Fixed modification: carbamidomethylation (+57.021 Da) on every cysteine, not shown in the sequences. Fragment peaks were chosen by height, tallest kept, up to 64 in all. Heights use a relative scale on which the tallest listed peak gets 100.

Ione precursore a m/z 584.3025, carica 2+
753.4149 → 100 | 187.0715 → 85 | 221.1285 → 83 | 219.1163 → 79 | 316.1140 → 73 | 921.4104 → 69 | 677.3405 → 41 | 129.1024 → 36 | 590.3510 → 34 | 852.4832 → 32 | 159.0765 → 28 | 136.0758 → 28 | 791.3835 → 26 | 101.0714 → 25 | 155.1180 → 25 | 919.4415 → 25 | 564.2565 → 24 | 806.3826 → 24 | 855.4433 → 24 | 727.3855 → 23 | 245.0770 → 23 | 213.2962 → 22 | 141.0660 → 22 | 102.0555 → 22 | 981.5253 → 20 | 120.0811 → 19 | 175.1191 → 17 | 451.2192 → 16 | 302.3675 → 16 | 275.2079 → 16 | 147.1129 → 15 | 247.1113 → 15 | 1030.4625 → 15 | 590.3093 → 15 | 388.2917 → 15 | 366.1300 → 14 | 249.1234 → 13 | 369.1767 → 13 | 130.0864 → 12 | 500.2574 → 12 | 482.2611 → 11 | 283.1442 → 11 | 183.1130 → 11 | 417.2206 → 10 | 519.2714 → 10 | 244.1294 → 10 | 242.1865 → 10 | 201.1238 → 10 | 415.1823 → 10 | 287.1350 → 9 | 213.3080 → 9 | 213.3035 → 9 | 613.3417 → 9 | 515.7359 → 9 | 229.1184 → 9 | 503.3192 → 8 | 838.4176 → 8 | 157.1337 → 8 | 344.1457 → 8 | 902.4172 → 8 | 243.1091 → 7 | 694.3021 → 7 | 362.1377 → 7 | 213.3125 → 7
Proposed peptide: ADEVYSDLKK
Assignment confidence: very likely
Modified residues: none | Molecular formula: C51H82N12O19 | Theoretical neutral mass: 1166.5819 Da | Precursor error: +7.3 ppm | Share of listed intensity explained: 40% | Measured neutral mass: 1166.590 Da
Matched peaks:
y1 +K 147.11
y2 +K 275.21
y3 +L 388.29
y4 +D 503.32
y5 +S 590.35
y6 +Y 753.41
y7 +V 852.48
y8 +E 981.53
b2 +AD 187.07
b3 +E 316.11
b4 +V 415.18
y1-H2O 129.10
y1-NH3 130.09
y8-H2O²⁺ 482.26
a2 159.08
DEV internal 344.15
YSD internal 366.13
E immonium 102.06
Y immonium 136.08

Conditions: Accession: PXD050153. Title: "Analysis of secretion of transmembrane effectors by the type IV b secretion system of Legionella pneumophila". Organism(s): Legionella pneumophila. Proteins were subjected to digestion with trypsin. The peptide ions were fragmented by HCD; the mass spectrometer was Q Exactive.